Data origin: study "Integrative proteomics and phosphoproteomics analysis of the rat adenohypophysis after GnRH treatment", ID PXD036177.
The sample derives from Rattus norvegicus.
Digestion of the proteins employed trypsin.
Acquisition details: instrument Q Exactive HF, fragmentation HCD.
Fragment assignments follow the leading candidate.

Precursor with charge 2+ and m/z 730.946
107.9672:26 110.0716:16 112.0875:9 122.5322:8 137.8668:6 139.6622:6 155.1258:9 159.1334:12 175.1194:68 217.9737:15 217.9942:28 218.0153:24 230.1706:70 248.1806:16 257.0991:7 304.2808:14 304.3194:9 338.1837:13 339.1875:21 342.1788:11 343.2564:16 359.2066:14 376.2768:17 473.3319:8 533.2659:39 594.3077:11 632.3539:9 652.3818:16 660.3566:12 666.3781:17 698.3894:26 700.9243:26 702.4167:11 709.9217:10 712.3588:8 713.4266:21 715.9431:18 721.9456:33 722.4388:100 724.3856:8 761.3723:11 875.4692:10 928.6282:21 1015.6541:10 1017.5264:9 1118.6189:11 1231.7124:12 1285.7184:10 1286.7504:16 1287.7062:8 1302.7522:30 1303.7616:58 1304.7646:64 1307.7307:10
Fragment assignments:
112.0875: Imm-R-NH3
175.1194: y1
230.1706: cleaved tag
342.1788: y3-NH3
343.2564: b1
359.2066: y3
533.2659: y5
721.9456: precursor-H2O(2+)
722.4388: precursor-NH3(2+)
761.3723: y7
928.6282: b4
1015.6541: b5
1118.6189: y8
1286.7504: b8
Best match: (tmt)-LK(tmt)VESSPSR, probability 0.99
Modifications: a TMT 6/10/11-plex tag on the N-terminus and a TMT 6/10/11-plex tag on K2
Molecular formula: C58[13C]8H115N15[15N]2O19
Theoretical neutral mass: 1459.8764 Da
Intensity explained: 39%
Cleavages seen: 6 of 8
Source protein: Receptor-type tyrosine-protein phosphatase-like N (Ptprn, Q63259)
Position in protein: 757-765
Measured neutral mass: 1459.877 Da
Stretches of unproven order: V3-E4, P7-S8